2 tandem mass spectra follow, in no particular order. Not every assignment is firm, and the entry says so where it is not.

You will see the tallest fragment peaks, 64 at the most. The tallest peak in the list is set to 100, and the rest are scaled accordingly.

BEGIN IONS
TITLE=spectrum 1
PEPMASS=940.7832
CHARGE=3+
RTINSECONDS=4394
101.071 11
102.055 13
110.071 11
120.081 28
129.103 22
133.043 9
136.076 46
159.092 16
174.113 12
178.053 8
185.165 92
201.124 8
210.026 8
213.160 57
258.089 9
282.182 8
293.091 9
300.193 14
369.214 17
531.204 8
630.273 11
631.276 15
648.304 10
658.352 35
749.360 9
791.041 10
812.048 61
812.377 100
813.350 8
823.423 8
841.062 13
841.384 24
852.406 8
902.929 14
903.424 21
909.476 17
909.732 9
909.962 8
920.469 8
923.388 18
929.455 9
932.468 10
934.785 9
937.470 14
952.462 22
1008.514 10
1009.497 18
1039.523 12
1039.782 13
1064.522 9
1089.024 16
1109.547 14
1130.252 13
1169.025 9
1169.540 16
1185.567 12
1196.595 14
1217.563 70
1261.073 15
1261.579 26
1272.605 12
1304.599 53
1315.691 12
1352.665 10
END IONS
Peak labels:
| m/z | ion |
|---|---|
| 823.423 | y6 |
| 937.470 | y7 |
| 1008.514 | y8 |
| 1109.547 | y9 |
| 648.304 | y10^2 |
| 1352.665 | y11 |
| 852.406 | y14^2 |
| 902.929 | y15^2 |
| 952.462 | y16^2 |
| 1089.024 | y18^2 |
| 1169.025 | y19^2 |
| 1217.563 | y20^2 |
| 1261.073 | y21^2 |
| 841.062 | y21^3 |
| 1304.599 | y22^2 |
| 213.160 | b2 |
| 300.193 | b3 |
| 129.103 | y1-H2O |
| 749.360 | y12-H2O^2 |
| 920.469 | y16-CH4SO^2 |
| 1185.567 | y20-CH4SO^2 |
| 1272.605 | y22-CH4SO^2 |
| 282.182 | b3-H2O |
| 369.214 | b4-H2O |
| 185.165 | a2 |
| 934.785 | prec-H2O^3 |
| 201.124 | VT internal |
| 102.055 | E immonium |
| 133.043 | C(cam) immonium |
| 136.076 | Y immonium |
| 159.092 | W immonium |
| 903.424 | y15^2 M+1 |
| 1261.579 | y21^2 M+1 |
Possible identities:
1. LVSSPC[+57.0215]C[+57.0215]IVTSTYGWTANMERIM[+15.9949]K: tentative
2. LVSSPC[+57.0215]C[+57.0215]IVTSTYGWTANM[+15.9949]ERIMK: tentative
The peaks do not settle the modification site.

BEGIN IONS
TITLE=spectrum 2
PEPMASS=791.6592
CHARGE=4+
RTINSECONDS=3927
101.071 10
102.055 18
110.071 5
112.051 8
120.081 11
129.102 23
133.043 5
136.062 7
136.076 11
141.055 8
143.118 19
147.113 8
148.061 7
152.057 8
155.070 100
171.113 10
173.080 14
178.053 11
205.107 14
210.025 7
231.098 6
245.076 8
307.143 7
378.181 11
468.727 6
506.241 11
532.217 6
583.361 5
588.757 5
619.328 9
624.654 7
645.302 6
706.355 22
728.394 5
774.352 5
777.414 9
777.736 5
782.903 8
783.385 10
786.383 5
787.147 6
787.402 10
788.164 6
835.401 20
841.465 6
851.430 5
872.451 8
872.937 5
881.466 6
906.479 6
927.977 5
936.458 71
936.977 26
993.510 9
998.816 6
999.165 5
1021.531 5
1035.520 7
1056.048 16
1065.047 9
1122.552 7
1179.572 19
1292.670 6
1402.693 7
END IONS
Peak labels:
| m/z | ion |
|---|---|
| 147.113 | y1 |
| 307.143 | y2 |
| 378.181 | y3 |
| 506.241 | y4 |
| 619.328 | y5 |
| 706.355 | y6 |
| 835.401 | y7 |
| 936.458 | y8 |
| 468.727 | y8^2 |
| 1035.520 | y9 |
| 1122.552 | y10 |
| 1179.572 | y11 |
| 1292.670 | y12 |
| 881.466 | y16^2 |
| 171.113 | b2 |
| 532.217 | b9^2 |
| 588.757 | b10^2 |
| 645.302 | b11^2 |
| 1402.693 | b12 |
| 872.451 | b15^2 |
| 624.654 | b16^3 |
| 1021.531 | b18^2 |
| 1065.047 | b19^2 |
| 129.102 | y1-H2O |
| 927.977 | b16-NH3^2 |
| 1056.048 | b19-H2O^2 |
| 143.118 | a2 |
| 787.147 | prec-H2O^4 |
| 787.402 | prec-NH3^4 |
| 231.098 | TE internal |
| 101.071 | Q immonium |
| 102.055 | E immonium |
| 133.043 | C(cam) immonium |
Possible identities:
1. AVNEKSC[+57.0215]NC[+57.0215]LLLKVNQIGSVTESLQAC[+57.0215]K: confident

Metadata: The sample derives from Homo sapiens. Lysates: urea lysis, methanol/chloroform peptide extraction; supernatants acidified. Reduction/alkylation, Oasis HLB SPE. Nano-LC C18 (Poroshell 50 cm), 95 min gradient, Orbitrap Exploris 480 DDA, stepped HCD. Protease used: trypsin. Acquired on Orbitrap Exploris 480.